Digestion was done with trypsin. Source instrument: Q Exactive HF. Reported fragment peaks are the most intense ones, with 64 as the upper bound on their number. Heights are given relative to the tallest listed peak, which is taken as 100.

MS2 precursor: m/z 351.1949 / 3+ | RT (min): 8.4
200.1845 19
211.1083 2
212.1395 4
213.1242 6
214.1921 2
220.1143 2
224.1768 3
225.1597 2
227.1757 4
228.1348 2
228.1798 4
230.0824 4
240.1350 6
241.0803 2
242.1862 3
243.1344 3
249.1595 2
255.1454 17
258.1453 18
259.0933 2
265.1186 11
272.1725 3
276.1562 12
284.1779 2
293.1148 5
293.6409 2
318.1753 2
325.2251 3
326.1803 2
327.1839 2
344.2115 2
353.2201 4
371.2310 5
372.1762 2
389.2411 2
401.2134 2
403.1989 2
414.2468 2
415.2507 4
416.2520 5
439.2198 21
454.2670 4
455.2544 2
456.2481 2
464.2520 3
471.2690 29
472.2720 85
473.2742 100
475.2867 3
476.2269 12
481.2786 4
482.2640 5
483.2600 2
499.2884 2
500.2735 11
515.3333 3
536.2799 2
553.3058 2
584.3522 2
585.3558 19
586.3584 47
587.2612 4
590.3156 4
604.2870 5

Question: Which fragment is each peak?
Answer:
211.1083,y3-H2O++
214.1921,a2
220.1143,y3++
224.1768,b2-H2O
225.1597,b2-NH3
242.1862,b2
258.1453,y2-H2O
276.1562,y2
353.2201,b3-H2O
371.2310,b3
439.2198,y3
482.2640,b4-H2O
500.2735,b4

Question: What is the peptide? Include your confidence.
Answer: KIEEIYEK
Match probability: 0.95

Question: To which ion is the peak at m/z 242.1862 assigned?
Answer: m/z 242.1862: b2, the first 2 residues (KI), charge 1+.

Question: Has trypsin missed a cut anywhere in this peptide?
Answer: It contains 1, located after K1.